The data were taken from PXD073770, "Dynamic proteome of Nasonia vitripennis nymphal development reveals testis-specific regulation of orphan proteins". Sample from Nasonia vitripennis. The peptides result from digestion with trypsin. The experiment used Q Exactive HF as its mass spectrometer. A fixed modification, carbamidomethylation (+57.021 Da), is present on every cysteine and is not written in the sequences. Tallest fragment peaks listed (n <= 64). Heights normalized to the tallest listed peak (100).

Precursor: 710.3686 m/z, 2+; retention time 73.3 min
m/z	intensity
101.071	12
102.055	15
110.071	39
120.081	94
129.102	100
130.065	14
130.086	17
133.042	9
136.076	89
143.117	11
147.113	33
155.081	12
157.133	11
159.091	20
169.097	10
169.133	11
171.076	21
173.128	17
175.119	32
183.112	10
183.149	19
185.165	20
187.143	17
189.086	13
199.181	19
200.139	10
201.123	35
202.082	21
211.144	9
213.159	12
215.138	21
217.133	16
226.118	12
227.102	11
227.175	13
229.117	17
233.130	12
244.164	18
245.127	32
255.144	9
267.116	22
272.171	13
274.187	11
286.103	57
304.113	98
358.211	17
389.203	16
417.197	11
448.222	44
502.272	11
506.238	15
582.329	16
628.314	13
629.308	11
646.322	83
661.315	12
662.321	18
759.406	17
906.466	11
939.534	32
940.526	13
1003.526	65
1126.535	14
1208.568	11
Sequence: STDLPFLPTPM(ox)GK (probable)
Formula: C64H102N14O20S
Theoretical neutral mass: 1418.7116 Da
Intensity explained: 50%
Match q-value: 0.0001
Interpreted peaks: [(120.081, "immonium F"), (129.102, "y(1)-H2O+"), (130.086, "y(1)-NH3+"), (147.113, "y(1)+"), (171.076, "b(2)-H2O+"), (189.086, "b(2)+"), (286.103, "b(3)-H2O+"), (304.113, "b(3)+"), (358.211, "internal LPF"), (389.203, "a(4)+"), (417.197, "b(4)+"), (448.222, "y(4)+"), (502.272, "y(9)++"), (628.314, "y(6)-H2O+"), (646.322, "y(6)+"), (661.315, "b(6)+"), (759.406, "y(7)+"), (906.466, "y(8)+"), (939.534, "y(9)-CH4SO+"), (1003.526, "y(9)+")]